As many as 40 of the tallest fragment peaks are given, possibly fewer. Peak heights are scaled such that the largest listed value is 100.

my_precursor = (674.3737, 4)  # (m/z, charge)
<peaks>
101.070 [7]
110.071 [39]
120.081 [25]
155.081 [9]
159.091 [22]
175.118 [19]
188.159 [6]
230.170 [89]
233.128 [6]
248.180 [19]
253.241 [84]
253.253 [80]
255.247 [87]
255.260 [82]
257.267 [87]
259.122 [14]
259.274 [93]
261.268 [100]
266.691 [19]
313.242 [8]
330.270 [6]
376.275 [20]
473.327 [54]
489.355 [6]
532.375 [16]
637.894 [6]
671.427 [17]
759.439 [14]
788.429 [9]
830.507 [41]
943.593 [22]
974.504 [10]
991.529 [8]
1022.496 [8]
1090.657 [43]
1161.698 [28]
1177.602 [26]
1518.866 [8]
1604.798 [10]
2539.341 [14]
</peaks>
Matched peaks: {"175.118": "y1 +R", "532.375": "y2 +K[TMT6plex]", "266.691": "y2++", "991.529": "y6", "1177.602": "y7 +W", "1604.798": "y11", "830.507": "b3 +[TMT6plex]-QK[TMT6plex]D", "943.593": "b4 +I", "1090.657": "b5 +F", "1161.698": "b6 +A", "637.894": "b7++ +L", "759.439": "b9++ +QD", "974.504": "y6-NH3", "101.070": "imm(Q)", "120.081": "imm(F)", "159.091": "imm(W)", "230.170": "cleaved tag"}
Match: [TMT6plex]-QK[TMT6plex]DIFALQDWSQEDK[TMT6plex]R
Conf.: 99%
Other candidates: none found
Mass error: -3.3 ppm; Share of listed intensity explained: 32%; Bond coverage: 9 of 15; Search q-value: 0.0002; Source protein: Succinate--CoA ligase [ADP-forming] subunit beta, mitochondrial (MGAL_10B061959, A0A8B6DSZ3); Location: 305-320; Protein's organism: Mytilus galloprovincialis; Stretches of unproven order: Q1-D3, Q8-D9, S11-D14

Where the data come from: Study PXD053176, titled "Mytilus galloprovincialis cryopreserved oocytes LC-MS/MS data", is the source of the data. Species sampled: Mytilus galloprovincialis. Sample details: material: oocytes; multiplexed conditions: seawater control, DMSO 1.5 M, ethylene glycol 1.5 M, each cryoprotectant with flash freezing or monitored slow freezing; fraction: 5. Digest: trypsin. The experiment used LTQ Orbitrap Elite as its mass spectrometer.